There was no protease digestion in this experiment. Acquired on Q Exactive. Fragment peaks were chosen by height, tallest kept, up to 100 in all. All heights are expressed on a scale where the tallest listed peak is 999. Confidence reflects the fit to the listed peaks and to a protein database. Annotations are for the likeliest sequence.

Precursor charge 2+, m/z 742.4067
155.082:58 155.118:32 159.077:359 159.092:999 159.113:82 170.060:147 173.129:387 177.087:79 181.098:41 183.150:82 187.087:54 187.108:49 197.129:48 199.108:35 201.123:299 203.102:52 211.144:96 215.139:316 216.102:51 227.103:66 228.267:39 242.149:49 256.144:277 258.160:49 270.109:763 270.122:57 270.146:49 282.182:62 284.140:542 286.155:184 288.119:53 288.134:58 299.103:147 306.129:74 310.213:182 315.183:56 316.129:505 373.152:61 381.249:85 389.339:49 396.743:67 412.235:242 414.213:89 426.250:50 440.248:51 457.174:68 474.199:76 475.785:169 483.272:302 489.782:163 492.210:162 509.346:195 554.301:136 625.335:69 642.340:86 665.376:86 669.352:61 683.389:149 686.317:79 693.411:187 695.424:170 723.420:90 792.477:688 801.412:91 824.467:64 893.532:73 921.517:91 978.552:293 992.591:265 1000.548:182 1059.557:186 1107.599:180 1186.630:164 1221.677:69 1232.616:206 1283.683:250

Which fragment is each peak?
immonium W 159.092, a2 173.129, y2-H2O 159.077, internal-PWKA 483.272, b2 201.123, b9 992.591, y11 1283.683, internal-PWK 412.235, internal-PWKAPI 693.411, y9 1000.548, internal-PIV 310.213, y10 1186.630, y4 492.210, b6 683.389, y7 801.412, y11 2+ 642.340, b6-H2O 665.376, internal-APIV 381.249, y2 177.087, y4-H2O 474.199, y3 306.129, b8 893.532, internal-PIVWE 625.335, internal-API 282.182, internal-WEG 373.152, y3-H2O 288.119

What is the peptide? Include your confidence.
VTPWKAPIVWEGT
P(correct): 90%

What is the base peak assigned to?
Peak at m/z 159.092, assigned immonium W: the immonium ion of tryptophan.

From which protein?
N-acetyllactosaminide alpha-1,3-galactosyltransferase (Ggta1, P23336, Mus musculus), residues 126 to 138.

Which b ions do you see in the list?
b2, b6, b8 and b9.

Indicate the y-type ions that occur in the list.
y2, y3, y4, y7, y9, y10 and y11.